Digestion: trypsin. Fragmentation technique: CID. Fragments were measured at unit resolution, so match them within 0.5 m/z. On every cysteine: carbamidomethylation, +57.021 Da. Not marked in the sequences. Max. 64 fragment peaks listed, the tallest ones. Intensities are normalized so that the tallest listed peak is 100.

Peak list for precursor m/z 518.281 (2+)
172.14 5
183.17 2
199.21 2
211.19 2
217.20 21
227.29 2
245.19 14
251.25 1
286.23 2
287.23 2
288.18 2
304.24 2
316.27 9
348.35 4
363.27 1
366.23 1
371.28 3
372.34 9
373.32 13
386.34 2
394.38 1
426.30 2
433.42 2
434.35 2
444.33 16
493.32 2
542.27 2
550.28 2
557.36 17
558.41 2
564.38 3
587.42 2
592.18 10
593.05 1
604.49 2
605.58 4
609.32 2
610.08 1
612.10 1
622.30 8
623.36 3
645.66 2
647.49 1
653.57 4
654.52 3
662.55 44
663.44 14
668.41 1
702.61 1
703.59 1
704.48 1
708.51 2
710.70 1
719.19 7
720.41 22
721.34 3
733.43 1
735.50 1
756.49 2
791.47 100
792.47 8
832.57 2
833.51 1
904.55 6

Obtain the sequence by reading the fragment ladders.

Precursor m/z 518.281, charge 2+, neutral mass 1034.547 Da.

The y series is read from the C-terminus and starts from water plus a proton (19.018):
y 373.32: +354.30 = a stretch of undetermined residues
y 444.33: +71.01 = A
y 557.36: +113.03 = L/I
y 720.41: +163.05 = Y
y 791.47: +71.06 = A
y 904.55: +113.08 = L/I
The whole peptide (MH+) lies 131.00 above the last y ion, matching M

For the b series, read from the N-terminus and start from a proton (1.007):
b2 245.19: +244.18 = a gap that fits D + E, or F + P, or L/I + M, or M(+15.99) + P (order open)
b3 316.27: +71.08 = A
b 663.44: +347.17 = a stretch of undetermined residues
What remains between the final b ion and the whole peptide (MH+, less water)? 354.10 = a stretch of undetermined residues

Together the steps give MLAYLA[354.30 Da], with each open stretch written as its mass. L = Leu or Ile.

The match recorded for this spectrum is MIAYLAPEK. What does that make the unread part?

PEK weighs 354.190, for the gap of 354.30.
Peptide mass: 1034.547 Da (calculated).

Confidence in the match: very strong, 99%
Annotated peaks:
373.32	y3 +PEK
444.33	y4 +A
557.36	y5 +L
720.41	y6 +Y
791.47	y7 +A
904.55	y8 +I
245.19	b2 +MI
316.27	b3 +A
663.44	b6 +YLA
426.30	y4-H2O
227.29	b2-H2O
217.20	a2
564.38	a5
558.41	y5 M+1
721.34	y6 M+1
792.47	y7 M+1